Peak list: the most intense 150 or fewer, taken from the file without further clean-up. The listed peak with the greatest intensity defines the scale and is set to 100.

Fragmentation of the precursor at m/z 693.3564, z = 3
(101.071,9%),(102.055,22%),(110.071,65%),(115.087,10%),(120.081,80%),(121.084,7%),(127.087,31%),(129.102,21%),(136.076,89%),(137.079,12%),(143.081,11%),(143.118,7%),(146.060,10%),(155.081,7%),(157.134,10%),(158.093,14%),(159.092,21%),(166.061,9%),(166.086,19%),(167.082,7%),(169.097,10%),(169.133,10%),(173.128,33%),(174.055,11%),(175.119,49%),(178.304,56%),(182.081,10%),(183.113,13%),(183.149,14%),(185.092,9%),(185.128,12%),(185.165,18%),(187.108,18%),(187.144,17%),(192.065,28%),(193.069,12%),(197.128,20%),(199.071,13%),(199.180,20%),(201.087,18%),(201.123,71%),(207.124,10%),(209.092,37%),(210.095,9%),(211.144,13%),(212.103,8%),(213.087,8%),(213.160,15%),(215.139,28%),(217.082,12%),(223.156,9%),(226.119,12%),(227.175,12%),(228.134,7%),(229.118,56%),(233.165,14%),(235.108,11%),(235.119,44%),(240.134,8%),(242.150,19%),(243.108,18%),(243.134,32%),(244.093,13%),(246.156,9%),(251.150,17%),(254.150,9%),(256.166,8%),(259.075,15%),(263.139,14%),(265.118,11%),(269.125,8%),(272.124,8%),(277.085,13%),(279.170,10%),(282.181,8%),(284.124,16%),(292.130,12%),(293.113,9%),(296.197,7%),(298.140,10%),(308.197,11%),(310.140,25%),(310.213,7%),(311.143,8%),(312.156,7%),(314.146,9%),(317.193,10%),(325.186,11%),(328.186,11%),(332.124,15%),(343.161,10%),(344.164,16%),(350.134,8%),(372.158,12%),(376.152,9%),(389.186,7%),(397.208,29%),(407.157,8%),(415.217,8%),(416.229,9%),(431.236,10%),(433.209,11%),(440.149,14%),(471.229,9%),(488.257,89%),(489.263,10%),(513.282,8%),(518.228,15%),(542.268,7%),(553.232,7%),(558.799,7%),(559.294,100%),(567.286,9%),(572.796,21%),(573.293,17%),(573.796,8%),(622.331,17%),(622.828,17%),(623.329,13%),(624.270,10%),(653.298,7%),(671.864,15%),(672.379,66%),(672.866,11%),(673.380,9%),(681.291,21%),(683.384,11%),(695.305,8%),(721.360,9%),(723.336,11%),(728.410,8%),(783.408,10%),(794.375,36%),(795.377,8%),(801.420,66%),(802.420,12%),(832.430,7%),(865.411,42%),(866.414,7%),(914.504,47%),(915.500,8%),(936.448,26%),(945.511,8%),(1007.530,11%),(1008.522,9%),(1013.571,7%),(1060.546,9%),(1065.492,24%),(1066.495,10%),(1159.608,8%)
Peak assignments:
| m/z | ion |
|---|---|
| 559.294 | y6 |
| 136.076 | imm Y |
| 488.257 | y5 |
| 672.379 | y7 |
| 801.420 | y8 |
| 175.119 | y1 |
| 914.504 | y9 |
| 865.411 | b8 |
| 794.375 | b7 |
| 936.448 | b9 |
| 1065.492 | b10 |
| 102.055 | imm E |
| 681.291 | b6 |
| 242.150 | b3 |
| 243.108 | int. AGN |
| 518.228 | b5 |
| 158.093 | y1-NH3 |
| 440.149 | int. M(ox)EY |
| 802.420 | y8 isotope |
| 137.079 | imm Y isotope |
| 143.081 | b2 |
| 325.186 | b4-CH4SO |
| 317.193 | y3 |
| 489.263 | y5 isotope |
| 1066.495 | b10 isotope |
| 783.408 | y8-H2O |
| 115.087 | a2 |
| 431.236 | y4 |
| 246.156 | y2 |
| 673.380 | y7 isotope |
| 314.146 | int. AGNA |
| 471.229 | y5-NH3 |
| 376.152 | int. VM(ox)E |
| 272.124 | int. AAE |
| 256.166 | int. LAA |
| 795.377 | b7 isotope |
| 915.500 | y9 isotope |
| 653.298 | a6 |
| 542.268 | y6-NH3 |
| 1013.571 | y10 |
| 866.414 | b8 isotope |
| 553.232 | int. M(ox)EYL |
| 389.186 | b4 |
Leading candidate: AAVM(ox)EYLAAEVLELAGNAAR
Estimated probability: 0.99
Other possibilities: nothing close
PTMs: oxidation on M4
Calculated monoisotopic mass: 2077.0514 Da
Share of listed intensity explained: 37%
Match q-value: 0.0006
Neutral mass: 2077.047 Da
Order not shown by the fragments: none

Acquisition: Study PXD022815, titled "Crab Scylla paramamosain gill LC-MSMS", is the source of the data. Sample species: Scylla paramamosain. Label-free proteomics of mud crab gills to study responses to low (5 ppt) and high (33 ppt) salinity compared with 25 ppt control, after 6 hours and 10 days of exposure. Three individuals per group were sampled. The peptides result from digestion with trypsin. Instrument and fragmentation method: Orbitrap Fusion Lumos, HCD.